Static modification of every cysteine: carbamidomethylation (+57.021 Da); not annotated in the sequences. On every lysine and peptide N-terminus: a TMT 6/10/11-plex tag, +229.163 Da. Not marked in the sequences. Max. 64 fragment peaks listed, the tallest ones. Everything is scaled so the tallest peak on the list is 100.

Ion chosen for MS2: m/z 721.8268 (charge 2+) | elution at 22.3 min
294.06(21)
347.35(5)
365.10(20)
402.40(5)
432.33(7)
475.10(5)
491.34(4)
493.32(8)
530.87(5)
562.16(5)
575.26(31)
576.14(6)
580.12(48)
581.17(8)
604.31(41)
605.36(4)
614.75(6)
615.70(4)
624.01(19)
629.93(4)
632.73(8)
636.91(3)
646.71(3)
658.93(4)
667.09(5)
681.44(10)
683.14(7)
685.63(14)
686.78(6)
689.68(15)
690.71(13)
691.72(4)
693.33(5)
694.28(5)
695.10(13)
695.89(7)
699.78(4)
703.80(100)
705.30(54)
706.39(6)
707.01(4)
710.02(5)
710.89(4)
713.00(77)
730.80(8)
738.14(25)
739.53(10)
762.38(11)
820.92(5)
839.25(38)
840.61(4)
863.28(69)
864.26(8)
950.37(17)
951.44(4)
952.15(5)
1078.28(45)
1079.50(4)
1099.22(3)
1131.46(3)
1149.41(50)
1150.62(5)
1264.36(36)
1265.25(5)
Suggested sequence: NM[Oxidation]ITGTSQADC
Posterior probability: 0.99
Mass error: +0.7 ppm; Matched intensity: 63%; Backbone bonds with an ion: 10 of 10; Measured neutral mass: 1441.639 Da; Specificity: one end was not made by the enzyme; Residues whose order the peaks leave open: none
Fragment annotation:
* 294.06 = y2
* 365.10 = y3
* 475.10 = y4-H2O
* 491.34 = b2
* 493.32 = y4
* 562.16 = y5-H2O
* 580.12 = y5
* 581.17 = y5 isotope
* 604.31 = b3
* 605.36 = b3 isotope
* 681.44 = y6
* 705.30 = b4
* 706.39 = b4 isotope
* 713.00 = prec-H2O²⁺
* 738.14 = y7
* 762.38 = b5
* 839.25 = y8
* 863.28 = b6
* 864.26 = b6 isotope
* 950.37 = b7
* 951.44 = b7 isotope
* 1078.28 = b8
* 1099.22 = y10
* 1131.46 = b9-H2O
* 1149.41 = b9
* 1264.36 = b10
* 1265.25 = b10 isotope

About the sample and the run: Species: Homo sapiens. The sample: run type: fraction series; material: hiPSC-derived pancreatic endocrine cells and adult pancreatic islets (mixed in TMT pool); extract: basic pH reversed-phase peptide fraction. Digested with trypsin. Data were collected with CID fragmentation on Orbitrap Fusion. Low-resolution MS/MS; allow 0.5 m/z on fragment masses.